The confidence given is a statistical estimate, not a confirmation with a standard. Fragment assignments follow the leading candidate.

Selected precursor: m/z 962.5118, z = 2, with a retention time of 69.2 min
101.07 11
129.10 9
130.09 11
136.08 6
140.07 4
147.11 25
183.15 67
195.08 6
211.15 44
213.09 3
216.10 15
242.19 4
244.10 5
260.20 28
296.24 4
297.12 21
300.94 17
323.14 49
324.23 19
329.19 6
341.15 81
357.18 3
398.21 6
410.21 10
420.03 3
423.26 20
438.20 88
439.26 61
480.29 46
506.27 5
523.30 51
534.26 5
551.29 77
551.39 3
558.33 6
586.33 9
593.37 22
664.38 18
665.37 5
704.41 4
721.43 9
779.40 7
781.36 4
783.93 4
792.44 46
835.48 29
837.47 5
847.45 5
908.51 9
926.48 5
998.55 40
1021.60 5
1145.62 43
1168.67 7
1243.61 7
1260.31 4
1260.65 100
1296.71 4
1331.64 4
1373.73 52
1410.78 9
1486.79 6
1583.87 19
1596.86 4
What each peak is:
m/z 101.07: Q immonium
m/z 129.10: y1-H2O
m/z 130.09: y1-NH3
m/z 136.08: Y immonium
m/z 147.11: y1
m/z 183.15: int(PL-CO)
m/z 195.08: b2-H2O
m/z 211.15: int(PL)
m/z 213.09: b2
m/z 242.19: y2-H2O
m/z 260.20: y2
m/z 323.14: b3-H2O
m/z 324.23: int(PLL)
m/z 341.15: b3
m/z 410.21: a4
m/z 423.26: y3
m/z 438.20: b4
m/z 439.26: int(PLLD)
m/z 480.29: y4
m/z 523.30: a5
m/z 534.26: b5-NH3
m/z 551.29: b5
m/z 586.33: int(PLLDF)
m/z 593.37: y5
m/z 664.38: b6
m/z 704.41: y6-NH3
m/z 721.43: y6
m/z 779.40: b7
m/z 783.93: y13-NH3^2
m/z 792.44: y13^2
m/z 835.48: y7
m/z 926.48: b8
m/z 998.55: y8
m/z 1145.62: y9
m/z 1243.61: y10-NH3
m/z 1260.65: y10
m/z 1331.64: b11
m/z 1373.73: y11
m/z 1583.87: y13
Sequence: [Gln->pyro-Glu]-QTQPLLDFYNQLGYLK (prob. 0.99)
Modified residues: cyclisation to pyroglutamate on the N-terminus | Formula: C91H134N20O26 | Calculated monoisotopic mass: 1922.9778 Da | Error: +16.2 ppm | Bonds covered: 14 of 15 | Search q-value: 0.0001 | Protein's organism: Brochothrix thermosphacta | Observed mass: 1923.009 Da | Order not shown by the fragments: Q1-T2

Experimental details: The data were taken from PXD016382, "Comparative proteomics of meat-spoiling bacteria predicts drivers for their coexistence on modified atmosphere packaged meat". Recorded for this sample: material: bacterial cells; medium: meat simulation medium; time: exponential growth phase. Enzyme: trypsin. The mass spectrometer used was Q Exactive HF-X, with HCD as the fragmentation method.